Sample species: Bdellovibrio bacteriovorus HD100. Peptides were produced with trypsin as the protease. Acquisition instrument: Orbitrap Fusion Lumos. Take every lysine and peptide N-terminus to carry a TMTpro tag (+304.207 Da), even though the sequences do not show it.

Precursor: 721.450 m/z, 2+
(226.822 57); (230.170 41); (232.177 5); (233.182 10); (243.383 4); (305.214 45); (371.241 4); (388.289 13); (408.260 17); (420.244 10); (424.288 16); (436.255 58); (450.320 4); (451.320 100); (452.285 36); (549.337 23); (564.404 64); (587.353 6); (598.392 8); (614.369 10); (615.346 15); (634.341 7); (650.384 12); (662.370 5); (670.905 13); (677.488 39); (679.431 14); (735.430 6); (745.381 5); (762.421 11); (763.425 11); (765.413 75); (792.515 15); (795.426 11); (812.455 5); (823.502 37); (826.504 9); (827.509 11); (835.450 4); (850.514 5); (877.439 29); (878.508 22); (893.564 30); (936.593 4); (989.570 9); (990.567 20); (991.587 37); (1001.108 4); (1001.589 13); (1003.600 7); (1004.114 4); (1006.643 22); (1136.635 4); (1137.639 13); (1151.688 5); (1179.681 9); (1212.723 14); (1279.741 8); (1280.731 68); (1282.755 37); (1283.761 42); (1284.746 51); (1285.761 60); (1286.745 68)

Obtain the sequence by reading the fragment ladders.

The precursor's neutral mass is 1440.885 Da, given m/z 721.450 and charge 2+.

From a start of water plus a proton (19.018), the y ions read from the C-terminal end:
y1 451.320: +432.302 = K(+304.21)
y2 564.404: +113.084 = L/I
y3 677.488: +113.084 = L/I
y4 792.515: +115.027 = D
y5 893.564: +101.049 = T
y6 1006.643: +113.079 = L/I
Spacing between the final y ion and MH+: 435.25 = M with the terminal +304.21

Start at 1.007 (a proton) and follow the b series from the N-terminus:
b1 436.255: +435.248 = M with the terminal +304.21
b2 549.337: +113.082 = L/I
b3 650.384: +101.047 = T
b4 765.413: +115.029 = D
b6 991.587: +226.174 = tentatively L/I + L/I
Subtract the last b ion from the whole peptide (MH+, less water): 432.30 = K(+304.21)

The peptide MITDLLK is the match, with a theoretical mass of 1440.887 Da. Telling L from I takes more than these masses.

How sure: confident
Fragment matches:
| m/z | ion |
|---|---|
| 305.214 | cleaved tag |
| 408.260 | a1+ |
| 436.255 | b1+ |
| 451.320 | y1+ |
| 549.337 | b2+ |
| 564.404 | y2+ |
| 650.384 | b3+ |
| 677.488 | y3+ |
| 765.413 | b4+ |
| 792.515 | y4+ |
| 893.564 | y5+ |
| 991.587 | b6+ |
| 1006.643 | y6+ |